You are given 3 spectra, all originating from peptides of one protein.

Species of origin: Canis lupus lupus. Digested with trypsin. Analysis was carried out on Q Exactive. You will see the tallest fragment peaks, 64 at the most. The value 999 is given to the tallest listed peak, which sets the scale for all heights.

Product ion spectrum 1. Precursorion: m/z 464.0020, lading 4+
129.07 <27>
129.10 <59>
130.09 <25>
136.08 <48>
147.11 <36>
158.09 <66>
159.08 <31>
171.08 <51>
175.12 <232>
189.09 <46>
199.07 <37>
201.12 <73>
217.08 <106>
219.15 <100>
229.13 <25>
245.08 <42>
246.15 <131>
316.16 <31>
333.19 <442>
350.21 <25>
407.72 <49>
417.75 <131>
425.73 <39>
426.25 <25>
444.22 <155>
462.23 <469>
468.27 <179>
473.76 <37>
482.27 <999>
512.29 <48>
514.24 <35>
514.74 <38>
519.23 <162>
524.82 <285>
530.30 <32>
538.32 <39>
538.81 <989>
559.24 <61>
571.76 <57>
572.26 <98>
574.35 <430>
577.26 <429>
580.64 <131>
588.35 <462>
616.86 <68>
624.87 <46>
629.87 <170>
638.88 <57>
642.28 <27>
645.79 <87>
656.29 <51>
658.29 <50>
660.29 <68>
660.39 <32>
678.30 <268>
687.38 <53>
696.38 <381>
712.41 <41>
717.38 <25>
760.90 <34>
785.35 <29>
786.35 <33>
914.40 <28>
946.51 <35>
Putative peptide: LPRPVRDELVTDESAR, 99%
Peak identities: 175.12: y1 | 246.15: y2 | 333.19: y3 | 462.23: y4 | 577.26: y5 | 678.30: y6 | 580.64: y15 3+ | 417.75: b7 2+ | 482.27: b8 2+ | 538.81: b9 2+ | 588.35: b10 2+ | 638.88: b11 2+ | 426.25: b11 3+ | 696.38: b12 2+ | 760.90: b13 2+ | 158.09: y1-NH3 | 229.13: y2-NH3 | 316.16: y3-NH3 | 444.22: y4-H2O | 559.24: y5-H2O | 660.29: y6-H2O | 350.21: b3-NH3 | 946.51: b8-NH3 | 473.76: b8-NH3 2+ | 530.30: b9-NH3 2+ | 629.87: b11-H2O 2+ | 687.38: b12-H2O 2+ | 159.08: internal-SA | 189.09: internal-TD-CO | 199.07: internal-TD-H2O | 201.12: internal-VT | 217.08: internal-TD | 245.08: internal-DE

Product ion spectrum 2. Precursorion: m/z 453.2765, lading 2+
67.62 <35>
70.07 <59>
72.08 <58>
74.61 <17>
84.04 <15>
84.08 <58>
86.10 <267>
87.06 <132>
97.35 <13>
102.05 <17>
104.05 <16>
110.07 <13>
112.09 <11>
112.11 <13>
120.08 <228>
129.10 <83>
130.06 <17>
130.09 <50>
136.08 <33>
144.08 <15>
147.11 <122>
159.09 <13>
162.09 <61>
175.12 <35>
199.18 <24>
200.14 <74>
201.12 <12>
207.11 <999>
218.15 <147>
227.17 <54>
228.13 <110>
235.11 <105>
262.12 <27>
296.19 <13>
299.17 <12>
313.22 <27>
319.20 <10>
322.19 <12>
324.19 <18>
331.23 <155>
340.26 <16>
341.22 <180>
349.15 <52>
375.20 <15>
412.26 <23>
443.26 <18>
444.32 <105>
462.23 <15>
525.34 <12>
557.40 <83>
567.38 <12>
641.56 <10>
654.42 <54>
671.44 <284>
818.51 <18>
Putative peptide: SFNLILAK, 99%
Peak identities: 147.11: y1 | 218.15: y2 | 331.23: y3 | 444.32: y4 | 557.40: y5 | 671.44: y6 | 818.51: y7 | 235.11: b2 | 349.15: b3 | 462.23: b4 | 129.10: y1-H2O | 130.09: y1-NH3 | 200.14: y2-H2O | 201.12: y2-NH3 | 313.22: y3-H2O | 654.42: y6-NH3 | 207.11: a2 | 199.18: internal-LI-CO | 227.17: internal-LI | 228.13: internal-NL | 262.12: internal-FN | 340.26: internal-LIL | 341.22: internal-NLI | 375.20: internal-FNL | 84.08: imm K-NH3 | 86.10: imm L/I | 87.06: imm N | 120.08: imm F

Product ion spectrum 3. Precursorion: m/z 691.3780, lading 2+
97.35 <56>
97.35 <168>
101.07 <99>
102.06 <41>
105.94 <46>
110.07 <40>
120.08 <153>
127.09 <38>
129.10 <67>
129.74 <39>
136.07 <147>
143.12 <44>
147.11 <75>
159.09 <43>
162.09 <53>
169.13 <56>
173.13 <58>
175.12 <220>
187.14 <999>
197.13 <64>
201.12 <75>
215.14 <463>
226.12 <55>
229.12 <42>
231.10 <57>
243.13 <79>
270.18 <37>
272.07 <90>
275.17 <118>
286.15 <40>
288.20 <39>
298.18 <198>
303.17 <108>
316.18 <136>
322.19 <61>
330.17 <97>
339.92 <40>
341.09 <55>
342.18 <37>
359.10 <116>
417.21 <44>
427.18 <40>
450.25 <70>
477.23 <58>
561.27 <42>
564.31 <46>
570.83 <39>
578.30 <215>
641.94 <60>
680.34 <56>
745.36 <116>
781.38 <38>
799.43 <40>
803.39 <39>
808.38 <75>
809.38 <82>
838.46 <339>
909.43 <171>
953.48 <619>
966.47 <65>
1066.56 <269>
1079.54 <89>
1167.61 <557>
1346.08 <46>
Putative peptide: TLTIDFIQFQR, 99%
Peak identities: 175.12: y1 | 450.25: y3 | 578.30: y4 | 838.46: y6 | 953.48: y7 | 1066.56: y8 | 1167.61: y9 | 215.14: b2 | 316.18: b3 | 286.15: y2-NH3 | 197.13: b2-H2O | 298.18: b3-H2O | 187.14: a2 | 201.12: internal-ID-CO | 229.12: internal-ID | 330.17: internal-TID | 477.23: internal-TIDF | 101.07: imm Q | 120.08: imm F

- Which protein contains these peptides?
  Carnitine O-palmitoyltransferase 2, mitochondrial (CPT2, A0A8C0PW96).

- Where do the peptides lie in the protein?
  LPRPVRDELVTDESAR (227-242), SFNLILAK (356-363), TLTIDFIQFQR (441-451).

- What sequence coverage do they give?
  That is 35 of 682 residues, so 5%.